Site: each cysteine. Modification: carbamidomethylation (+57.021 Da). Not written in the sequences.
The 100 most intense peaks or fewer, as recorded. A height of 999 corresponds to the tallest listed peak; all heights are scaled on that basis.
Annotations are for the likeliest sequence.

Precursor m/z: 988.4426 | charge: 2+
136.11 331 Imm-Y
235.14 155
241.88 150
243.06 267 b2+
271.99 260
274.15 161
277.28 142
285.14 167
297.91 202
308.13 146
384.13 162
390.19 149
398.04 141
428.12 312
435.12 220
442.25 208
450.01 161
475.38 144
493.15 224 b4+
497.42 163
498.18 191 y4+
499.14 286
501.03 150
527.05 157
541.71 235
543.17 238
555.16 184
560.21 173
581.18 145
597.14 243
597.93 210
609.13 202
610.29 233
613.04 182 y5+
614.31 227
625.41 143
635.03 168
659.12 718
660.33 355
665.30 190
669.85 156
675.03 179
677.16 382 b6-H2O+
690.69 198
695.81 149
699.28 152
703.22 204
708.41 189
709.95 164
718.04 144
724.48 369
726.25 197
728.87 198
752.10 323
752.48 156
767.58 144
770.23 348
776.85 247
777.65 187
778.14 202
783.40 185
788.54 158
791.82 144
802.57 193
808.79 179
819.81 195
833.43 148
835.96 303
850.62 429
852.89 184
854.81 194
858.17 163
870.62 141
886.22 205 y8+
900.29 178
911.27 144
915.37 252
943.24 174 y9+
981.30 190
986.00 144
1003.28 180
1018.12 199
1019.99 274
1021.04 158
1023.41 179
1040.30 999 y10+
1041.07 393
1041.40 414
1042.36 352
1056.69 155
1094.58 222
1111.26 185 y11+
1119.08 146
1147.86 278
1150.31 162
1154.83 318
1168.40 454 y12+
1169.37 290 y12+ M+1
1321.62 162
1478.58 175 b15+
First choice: ELYSDSIGAPGSEGDSYTK (confidence 0.99)
From protein: Periplasmic solute binding protein (Tery_3218, Q10ZI8); Location: 322-340; Protein's organism: Trichodesmium erythraeum; Precursor neutral mass: 1974.871 Da; Order not shown by the fragments: E1-L2, Y3-S4, D5-I7, S12-G14, S16-K19

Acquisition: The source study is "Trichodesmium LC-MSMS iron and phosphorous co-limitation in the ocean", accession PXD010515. Taxon: Trichodesmium erythraeum IMS101. Proteolytic enzyme: trypsin. The instrument was Orbitrap Fusion. Fragment m/z values are accurate only to about 0.5.